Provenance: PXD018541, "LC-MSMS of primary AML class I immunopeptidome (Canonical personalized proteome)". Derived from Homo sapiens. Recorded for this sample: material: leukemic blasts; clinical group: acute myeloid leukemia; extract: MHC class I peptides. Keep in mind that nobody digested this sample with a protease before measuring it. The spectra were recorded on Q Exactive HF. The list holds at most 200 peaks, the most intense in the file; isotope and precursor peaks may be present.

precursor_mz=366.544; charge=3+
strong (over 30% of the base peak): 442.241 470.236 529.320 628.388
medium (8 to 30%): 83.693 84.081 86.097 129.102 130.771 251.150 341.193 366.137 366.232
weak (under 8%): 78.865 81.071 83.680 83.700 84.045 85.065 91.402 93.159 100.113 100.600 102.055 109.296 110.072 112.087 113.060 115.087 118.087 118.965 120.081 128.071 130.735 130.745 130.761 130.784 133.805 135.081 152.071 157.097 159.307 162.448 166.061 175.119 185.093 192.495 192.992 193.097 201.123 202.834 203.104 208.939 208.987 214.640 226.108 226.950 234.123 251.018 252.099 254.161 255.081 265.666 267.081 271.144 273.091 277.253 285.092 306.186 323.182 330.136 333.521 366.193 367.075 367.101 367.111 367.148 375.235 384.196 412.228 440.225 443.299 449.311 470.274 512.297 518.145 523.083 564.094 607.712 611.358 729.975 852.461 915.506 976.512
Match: SPREPRRTV
How sure: 98%
PTMs: none | Molecular formula: C45H80N18O14 | Share of listed intensity explained: 40% | Bond coverage: 5 of 8 | Source protein: Zinc finger CCCH domain-containing protein 3 (ZC3H3, Q8IXZ2) | Location: 211-219 | Neutral mass: 1096.610 Da
Assigned peaks:
118.087 y1
375.235 y3
628.388 y5
185.093 b2
341.193 b3
470.236 b4
201.123 y2-18
611.358 y5-17
306.186 y5-17^2
323.182 b3-18
157.097 a2
442.241 a4
84.045 immonium E-18
102.055 immonium E
112.087 immonium R-17